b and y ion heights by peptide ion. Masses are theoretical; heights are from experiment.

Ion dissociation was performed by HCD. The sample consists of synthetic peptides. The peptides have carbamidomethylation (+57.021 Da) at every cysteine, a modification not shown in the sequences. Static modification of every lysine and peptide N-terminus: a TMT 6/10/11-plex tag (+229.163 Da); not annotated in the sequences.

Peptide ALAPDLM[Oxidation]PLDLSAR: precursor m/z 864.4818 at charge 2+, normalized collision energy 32
175.119 13 y1
246.156 2 y2
301.207 40 b1
333.188 4 y3
414.291 59 b2
446.272 69 y4
485.328 100 b3
561.299 4 y5
582.381 1 b4
622.321 3 y11^2
697.408 44 b5
771.436 17 y7
810.492 16 b6
918.471 3 y8
957.528 15 b7
1031.555 13 y9
1167.665 1 b9
1243.635 24 y11
1282.691 9 b10
1314.672 8 y12
1427.756 5 y13
1553.845 1 b13

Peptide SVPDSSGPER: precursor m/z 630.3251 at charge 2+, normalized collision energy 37
175.119 28 y1
317.202 36 b1
401.214 3 y3
416.271 41 b2
422.693 2 y8^2
458.236 4 y4
545.268 3 y5
628.350 63 b4
632.300 100 y6
715.382 8 b5
747.327 4 y7
802.414 12 b6
844.380 60 y8
859.436 26 b7
943.448 12 y9
1085.531 15 b9

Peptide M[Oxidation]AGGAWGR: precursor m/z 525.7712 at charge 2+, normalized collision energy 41
175.119 81 y1
232.140 15 y2
377.206 8 b1
418.220 8 y3
489.257 6 y4
546.278 11 y5
562.286 10 b4
603.300 39 y6
633.323 19 b5
674.337 100 y7